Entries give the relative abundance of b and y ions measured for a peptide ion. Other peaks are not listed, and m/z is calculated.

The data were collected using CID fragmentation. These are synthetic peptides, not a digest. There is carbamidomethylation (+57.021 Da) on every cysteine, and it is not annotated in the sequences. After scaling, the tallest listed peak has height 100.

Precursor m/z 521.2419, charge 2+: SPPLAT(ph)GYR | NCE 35
[
857.3917;100.00 = y(7)
429.1995;77.00 = y(7)^2
477.7259;31.01 = y(8)^2
380.6731;23.00 = y(6)^2
395.2037;23.00 = y(3)
185.0921;17.00 = b(2)
647.2800;17.00 = b(6)
760.3389;14.00 = y(6)
466.2660;13.00 = b(5)
576.2178;6.00 = y(4)
282.1448;5.00 = b(3)
175.1190;4.00 = y(1)
338.1823;3.00 = y(2)
867.3648;2.00 = b(8)
]

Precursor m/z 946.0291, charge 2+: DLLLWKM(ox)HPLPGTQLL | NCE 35
[
628.3665;100.00 = y(6)
1263.6918;75.00 = b(10)
838.5033;34.72 = y(8)
880.4818;33.33 = b(15)^2
1053.5551;31.93 = b(8)
888.5157;23.61 = y(15)^2
775.4316;20.84 = y(13)^2
1250.6925;16.66 = y(11)
342.2024;13.89 = b(3)
1436.7719;13.89 = y(12)
718.8896;12.50 = y(12)^2
916.4961;11.11 = b(7)
641.3657;9.72 = b(5)
1122.5975;9.72 = y(10)
455.2864;8.33 = b(4)
823.9398;8.33 = b(14)^2
975.5622;6.95 = y(9)
741.4505;5.55 = y(7)
831.9736;5.55 = y(14)^2
759.9105;2.78 = b(13)^2
769.4607;2.78 = b(6)
1549.8560;2.78 = y(13)
1150.6078;1.39 = b(9)
1417.7661;1.39 = b(12)
]

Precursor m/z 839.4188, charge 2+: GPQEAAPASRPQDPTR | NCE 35
[
1305.6182;100.00 = b(13)
373.2194;47.00 = y(3)
713.3577;6.00 = y(6)
633.8311;5.00 = y(12)^2
965.4799;5.00 = b(10)
698.3524;3.00 = y(13)^2
752.3630;2.00 = b(15)^2
554.2569;1.00 = b(6)
598.3126;1.00 = y(11)^2
762.3817;1.00 = y(14)^2
809.3788;1.00 = b(9)
1124.5807;1.00 = y(10)
1190.5913;1.00 = b(12)
1503.7186;1.00 = b(15)
]

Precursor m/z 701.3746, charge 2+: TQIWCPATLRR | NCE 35
[
1227.6302;100.00 = b(10)
230.1135;65.23 = b(2)
586.8215;60.89 = y(9)^2
713.4417;60.89 = y(6)
530.2795;52.20 = y(8)^2
343.1976;47.83 = b(3)
873.4724;39.14 = y(7)
1059.5516;39.14 = y(8)
529.2769;30.44 = b(4)
857.3975;30.44 = b(7)
689.3076;26.10 = b(5)
437.2398;21.74 = y(7)^2
650.8508;21.74 = y(10)^2
1172.6357;17.40 = y(9)
545.3518;13.05 = y(4)
616.3889;13.05 = y(5)
357.2245;8.70 = y(6)^2
444.3041;8.70 = y(3)
614.3188;8.70 = b(10)^2
]

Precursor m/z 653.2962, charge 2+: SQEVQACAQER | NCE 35
[
862.3836;100.00 = y(7)
734.3250;73.00 = y(6)
663.2879;56.01 = y(5)
961.4520;39.99 = y(8)
444.2089;38.99 = b(4)
1090.4946;35.01 = y(9)
345.1405;32.01 = b(3)
503.2572;30.00 = y(4)
643.3046;23.00 = b(6)
432.2201;22.00 = y(3)
572.2675;22.00 = b(5)
216.0979;21.00 = b(2)
304.1616;12.00 = y(2)
803.3352;11.00 = b(7)
874.3723;11.00 = b(8)
1002.4309;9.00 = b(9)
1131.4735;7.00 = b(10)
545.7509;6.00 = y(9)^2
609.7802;2.00 = y(10)^2
]

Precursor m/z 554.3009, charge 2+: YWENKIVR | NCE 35
[
758.4519;100.00 = y(6)
472.7693;70.02 = y(7)^2
629.4093;46.00 = y(5)
350.1499;43.99 = b(2)
387.2714;20.00 = y(3)
479.1925;14.00 = b(3)
515.3664;13.00 = y(4)
933.4828;13.00 = b(7)
274.1874;12.00 = y(2)
834.4145;8.00 = b(6)
175.1190;6.00 = y(1)
944.5312;5.00 = y(7)
379.7296;4.00 = y(6)^2
467.2451;3.00 = b(7)^2
721.3304;3.00 = b(5)
258.1868;2.00 = y(4)^2
361.1689;2.00 = b(5)^2
593.2354;2.00 = b(4)
315.2083;1.00 = y(5)^2
]

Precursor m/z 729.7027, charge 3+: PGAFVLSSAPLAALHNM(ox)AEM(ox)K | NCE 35
[
858.4264;100.00 = y(16)^2
801.8843;62.99 = y(15)^2
907.9606;42.99 = y(17)^2
758.3683;26.00 = y(14)^2
472.2554;24.00 = b(5)
981.4948;23.00 = y(18)^2
585.3395;21.00 = b(6)
714.8524;18.99 = y(13)^2
679.3338;17.00 = y(12)^2
373.1870;16.00 = b(4)
672.3715;9.00 = b(7)
226.1186;8.00 = b(3)
1017.0134;8.00 = y(19)^2
1045.5240;8.00 = y(20)^2
755.3062;7.00 = y(6)
892.3652;7.00 = y(7)
947.4800;7.00 = b(19)^2
716.9010;6.00 = b(15)^2
1076.4863;4.00 = y(9)
294.1482;3.00 = y(2)
503.2282;3.00 = y(8)^2
574.2654;3.00 = y(10)^2
1005.4492;3.00 = y(8)
1040.5775;3.00 = b(11)
423.1908;2.00 = y(3)
494.2279;2.00 = y(4)
538.7468;2.00 = y(9)^2
630.8074;2.00 = y(11)^2
759.4036;2.00 = b(8)
830.4407;2.00 = b(9)
882.9587;2.00 = b(18)^2
1020.9977;2.00 = b(20)^2
1182.6517;2.00 = b(13)
1295.7358;2.00 = b(14)
1357.6603;2.00 = y(12)
446.6862;1.00 = y(7)^2
773.9225;1.00 = b(16)^2
927.4935;1.00 = b(10)
1147.5234;1.00 = y(10)
]

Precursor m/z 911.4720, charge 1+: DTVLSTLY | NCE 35
[
730.3981;100.00 = b(7)
617.3141;10.96 = b(6)
429.2344;8.22 = b(4)
483.2449;4.11 = y(4)
516.2664;4.11 = b(5)
596.3290;4.11 = y(5)
695.3974;4.11 = y(6)
316.1503;2.74 = b(3)
]

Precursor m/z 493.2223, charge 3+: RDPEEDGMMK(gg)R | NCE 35
[
548.2973;100.00 = y(3)
417.2568;52.98 = y(2)
369.1881;45.00 = b(3)
799.3217;36.01 = b(7)
742.3002;23.00 = b(6)
627.2733;22.00 = b(5)
272.1353;18.99 = b(2)
426.1967;18.99 = y(6)^2
498.2307;18.01 = b(4)
736.3593;16.00 = y(5)
603.7657;15.00 = y(9)^2
679.3378;15.00 = y(4)
465.6847;14.00 = b(8)^2
274.6523;13.00 = y(3)^2
340.1725;13.00 = y(4)^2
930.3622;12.00 = b(8)
400.1645;10.00 = b(7)^2
175.1190;8.00 = y(1)
652.2739;7.00 = b(10)^2
851.3862;7.00 = y(6)
371.6537;6.00 = b(6)^2
531.2050;6.00 = b(9)^2
314.1403;5.00 = b(5)^2
185.0977;4.00 = b(3)^2
249.6190;3.00 = b(4)^2
555.2393;1.00 = y(8)^2
661.2792;1.00 = y(10)^2
980.4288;1.00 = y(7)
1061.4027;1.00 = b(9)
]

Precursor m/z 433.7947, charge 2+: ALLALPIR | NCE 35
[
682.4610;100.00 = y(6)
341.7342;83.01 = y(6)^2
569.3770;79.98 = y(5)
385.2558;75.98 = y(3)
498.3398;62.99 = y(4)
482.3337;60.99 = b(5)
369.2496;47.00 = b(4)
298.2125;45.00 = b(3)
185.1284;41.99 = b(2)
398.2762;4.00 = y(7)^2
692.4705;2.00 = b(7)
]

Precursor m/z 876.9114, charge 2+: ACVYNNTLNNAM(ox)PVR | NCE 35
[
371.2401;100.00 = y(3)
1382.5828;72.02 = b(12)
817.3985;68.02 = y(7)
518.2755;41.99 = y(4)
703.3556;39.99 = y(6)
1578.7040;39.99 = b(14)
930.4825;36.01 = y(8)
1031.5303;35.01 = y(9)
1259.6161;35.01 = y(11)
1145.5731;31.01 = y(10)
589.3126;24.00 = y(5)
1235.5474;24.00 = b(11)
1422.6794;24.00 = y(12)
761.3776;22.00 = y(13)^2
711.8433;17.00 = y(12)^2
1050.4673;15.00 = b(9)
1164.5103;13.00 = b(10)
608.2497;12.00 = b(5)
331.1435;11.00 = b(3)
494.2068;9.00 = b(4)
823.3403;9.00 = b(7)
722.2927;8.00 = b(6)
936.4244;8.00 = b(8)
841.3929;4.00 = y(14)^2
1521.7478;3.00 = y(13)
274.1874;2.00 = y(2)
630.3117;2.00 = y(11)^2
]

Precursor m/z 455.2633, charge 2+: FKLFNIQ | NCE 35
[
634.3559;100.00 = y(5)
763.4501;83.98 = b(6)
276.1707;77.00 = b(2)
536.3231;64.01 = b(4)
374.2034;50.98 = y(3)
147.0764;39.99 = y(1)
260.1605;37.99 = y(2)
650.3661;26.00 = b(5)
521.2719;25.00 = y(4)
389.2547;18.01 = b(3)
762.4509;7.00 = y(6)
382.2287;4.00 = b(6)^2
381.7291;2.00 = y(6)^2
]

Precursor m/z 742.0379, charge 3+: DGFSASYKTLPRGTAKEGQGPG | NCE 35
[
952.9949;100.00 = y(19)^2
873.9603;90.47 = y(17)^2
909.4789;60.70 = y(18)^2
830.4443;46.42 = y(16)^2
684.8651;42.88 = y(14)^2
1026.5109;22.62 = b(20)^2
998.0002;19.06 = b(19)^2
577.7993;17.86 = y(12)^2
748.9126;16.67 = y(15)^2
634.3413;15.48 = y(13)^2
901.4374;8.34 = y(10)
672.3311;5.95 = y(7)
840.9388;5.95 = b(16)^2
856.3835;5.95 = b(8)
905.4601;5.95 = b(17)^2
1154.5913;5.95 = y(12)
320.1241;4.76 = b(3)
957.4312;4.76 = b(9)
415.1936;3.57 = y(5)
933.9709;3.57 = b(18)^2
1070.5153;3.57 = b(10)
230.1135;2.38 = y(3)
407.1561;2.38 = b(4)
529.2729;2.38 = y(11)^2
662.3383;2.38 = b(12)^2
728.2886;2.38 = b(7)
776.8914;2.38 = b(15)^2
1267.6753;2.38 = y(13)
478.1932;1.19 = b(5)
565.2253;1.19 = b(6)
690.8489;1.19 = b(13)^2
1368.7230;1.19 = y(14)
]